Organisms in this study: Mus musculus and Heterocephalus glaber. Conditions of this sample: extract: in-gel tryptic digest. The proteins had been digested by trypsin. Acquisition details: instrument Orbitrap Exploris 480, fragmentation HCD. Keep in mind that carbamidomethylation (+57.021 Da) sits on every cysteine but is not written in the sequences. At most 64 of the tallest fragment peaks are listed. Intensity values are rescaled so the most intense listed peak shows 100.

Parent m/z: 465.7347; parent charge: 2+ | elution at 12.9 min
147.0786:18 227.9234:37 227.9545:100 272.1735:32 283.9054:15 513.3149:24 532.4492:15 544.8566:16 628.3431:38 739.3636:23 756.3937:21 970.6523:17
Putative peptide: SSQDLQPR, confident, 99%
PTMs: none | Elemental formula: C37H63N13O15 | Calculated mass: 929.4567 Da | Mass error: -1.9 ppm | Share of listed intensity explained: 44% | Bond coverage: 4 of 7
Peaks accounted for: [(147.0786, "a2"), (272.1735, "y2"), (513.3149, "y4"), (628.3431, "y5"), (739.3636, "y6-NH3"), (756.3937, "y6")]